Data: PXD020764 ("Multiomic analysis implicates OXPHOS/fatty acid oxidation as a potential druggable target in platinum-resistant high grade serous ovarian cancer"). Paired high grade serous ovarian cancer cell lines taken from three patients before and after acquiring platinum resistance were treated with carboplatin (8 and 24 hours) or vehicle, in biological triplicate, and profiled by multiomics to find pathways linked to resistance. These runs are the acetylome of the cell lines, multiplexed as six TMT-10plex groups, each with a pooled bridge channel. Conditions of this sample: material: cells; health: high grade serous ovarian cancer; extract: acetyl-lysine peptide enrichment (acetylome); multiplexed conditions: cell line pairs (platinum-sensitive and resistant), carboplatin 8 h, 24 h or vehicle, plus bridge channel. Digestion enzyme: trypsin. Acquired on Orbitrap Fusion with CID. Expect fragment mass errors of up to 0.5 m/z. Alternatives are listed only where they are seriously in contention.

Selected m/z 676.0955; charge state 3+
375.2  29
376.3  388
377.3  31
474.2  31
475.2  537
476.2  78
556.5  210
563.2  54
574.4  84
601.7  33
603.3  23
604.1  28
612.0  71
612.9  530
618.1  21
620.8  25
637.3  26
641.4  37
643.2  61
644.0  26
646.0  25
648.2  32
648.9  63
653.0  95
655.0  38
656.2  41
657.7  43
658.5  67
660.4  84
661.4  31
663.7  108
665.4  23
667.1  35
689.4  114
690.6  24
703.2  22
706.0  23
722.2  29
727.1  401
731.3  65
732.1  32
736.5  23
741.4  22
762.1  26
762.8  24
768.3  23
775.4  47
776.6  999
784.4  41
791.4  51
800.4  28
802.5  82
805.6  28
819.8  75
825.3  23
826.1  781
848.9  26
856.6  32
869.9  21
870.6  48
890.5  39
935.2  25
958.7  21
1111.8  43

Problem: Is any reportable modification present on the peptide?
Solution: Modified: yes (a TMT 6/10/11-plex tag on the N-terminus, acetylation on K8 and a TMT 6/10/11-plex tag on K14).

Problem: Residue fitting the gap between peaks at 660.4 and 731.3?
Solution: The interval measures 70.9 and matches alanine (A), residue mass 71.0.

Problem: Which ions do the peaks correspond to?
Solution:
* 376.3 = y1 +K(tmt)
* 475.2 = y2 +V
* 574.4 = y3 +V
* 689.4 = y4 +D
* 802.5 = y5 +I
* 870.6 = y13(2+)
* 660.4 = b4
* 731.3 = b5 +A
* 1111.8 = b8 +PLK(ac)
* 556.5 = b8(2+)
* 612.9 = b9(2+) +I
* 727.1 = b11(2+) +ID
* 776.6 = b12(2+) +V
* 826.1 = b13(2+) +V
* 784.4 = y5-18
* 377.3 = y1+i
* 476.2 = y2+i
* 661.4 = b4+i

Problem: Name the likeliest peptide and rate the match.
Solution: (tmt)-GLYPAPLK(ac)IIDVVK(tmt) (confident, 99%)

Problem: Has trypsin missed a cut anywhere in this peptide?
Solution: It has none.

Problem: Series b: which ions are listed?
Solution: b4, b5, b8, b9, b11, b12 and b13.

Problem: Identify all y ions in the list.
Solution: y1, y2, y3, y4, y5 and y13.

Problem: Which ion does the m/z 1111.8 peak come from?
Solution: m/z 1111.8 is identified as b8, representing the first 8 residues (GLYPAPLK), charge 1+.